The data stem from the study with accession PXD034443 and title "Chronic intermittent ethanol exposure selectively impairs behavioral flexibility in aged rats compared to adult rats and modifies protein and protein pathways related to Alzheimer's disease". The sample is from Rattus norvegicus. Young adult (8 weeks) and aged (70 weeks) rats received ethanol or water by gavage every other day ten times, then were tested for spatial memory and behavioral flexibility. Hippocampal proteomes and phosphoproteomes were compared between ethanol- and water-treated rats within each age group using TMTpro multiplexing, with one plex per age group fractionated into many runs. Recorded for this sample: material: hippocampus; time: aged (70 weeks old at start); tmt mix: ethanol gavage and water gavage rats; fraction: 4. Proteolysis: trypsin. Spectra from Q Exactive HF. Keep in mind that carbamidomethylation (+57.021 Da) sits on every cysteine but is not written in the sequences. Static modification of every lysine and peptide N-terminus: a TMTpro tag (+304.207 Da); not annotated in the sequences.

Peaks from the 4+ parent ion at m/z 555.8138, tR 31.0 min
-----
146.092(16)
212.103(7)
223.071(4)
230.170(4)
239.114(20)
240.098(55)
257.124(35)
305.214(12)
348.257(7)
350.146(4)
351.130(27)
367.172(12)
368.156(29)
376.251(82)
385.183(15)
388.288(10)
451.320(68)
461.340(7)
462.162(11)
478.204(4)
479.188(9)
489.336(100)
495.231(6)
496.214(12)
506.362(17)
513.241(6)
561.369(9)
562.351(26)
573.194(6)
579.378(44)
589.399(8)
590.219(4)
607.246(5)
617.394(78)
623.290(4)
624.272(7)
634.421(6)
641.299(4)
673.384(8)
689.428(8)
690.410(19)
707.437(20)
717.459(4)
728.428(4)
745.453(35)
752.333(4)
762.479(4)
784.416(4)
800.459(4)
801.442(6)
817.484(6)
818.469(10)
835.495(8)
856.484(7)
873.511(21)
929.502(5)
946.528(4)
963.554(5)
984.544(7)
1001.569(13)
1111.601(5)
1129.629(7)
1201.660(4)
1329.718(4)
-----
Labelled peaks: 489.336 [b2], 376.251 [b1], 617.394 [b3], 451.320 [y1], 579.378 [y2], 257.124 [QQ internal], 745.453 [b4], 562.351 [y2-NH3], 873.511 [b5], 707.437 [y3], 690.410 [y3-NH3], 385.183 [QQQ internal], 1001.569 [b6], 305.214 [tag ion], 818.469 [y4-NH3], 561.369 [y2-H2O], 689.428 [y3-H2O], 835.495 [y4], 589.399 [a3], 856.484 [b5-NH3], 461.340 [a2], 1129.629 [b7], 348.257 [a1], 984.544 [b6-NH3], 513.241 [QQQQ internal], 817.484 [y4-H2O], 963.554 [y5], 728.428 [b4-NH3], 946.528 [y5-NH3], 717.459 [a4]
Assignment: ALQQQQQQQQQQK
Confidence: 99%
Modified residues: only the fixed ones
Formula: C81[13C]14H160N26[15N]4O30
Theoretical neutral mass: 2219.2268 Da
Precursor mass error: -0.3 ppm
Backbone bonds with an ion: 12 of 12
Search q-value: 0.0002
Observed mass: 2219.226 Da
Stretches of unproven order: none